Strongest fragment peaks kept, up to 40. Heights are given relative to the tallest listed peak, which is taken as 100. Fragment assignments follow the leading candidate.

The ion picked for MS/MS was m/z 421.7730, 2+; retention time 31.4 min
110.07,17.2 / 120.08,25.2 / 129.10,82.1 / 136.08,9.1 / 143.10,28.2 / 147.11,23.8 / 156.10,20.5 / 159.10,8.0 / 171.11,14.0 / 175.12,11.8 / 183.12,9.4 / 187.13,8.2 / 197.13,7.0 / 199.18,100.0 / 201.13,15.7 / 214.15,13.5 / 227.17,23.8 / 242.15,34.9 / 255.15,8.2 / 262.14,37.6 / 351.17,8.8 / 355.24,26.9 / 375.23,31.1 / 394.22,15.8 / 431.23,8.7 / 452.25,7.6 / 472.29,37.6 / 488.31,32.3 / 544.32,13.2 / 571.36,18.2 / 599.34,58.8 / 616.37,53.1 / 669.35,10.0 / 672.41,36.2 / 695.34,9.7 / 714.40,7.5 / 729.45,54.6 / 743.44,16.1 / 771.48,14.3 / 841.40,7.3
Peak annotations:
mz,ion
147.11,y1
262.14,y2
375.23,y3
488.31,y4
616.37,y5
729.45,y6
355.24,b3
129.10,y1-H2O
599.34,y5-NH3
214.15,int LQ-CO
242.15,int LQ
Match: LLQLIDK (0.90)
Calculated monoisotopic mass: 841.5273 Da
Mass error: +4.9 ppm
Explained intensity: 46%
Measured neutral mass: 841.531 Da
Order not shown by the fragments: none

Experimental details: Proteins were proteolysed with trypsin.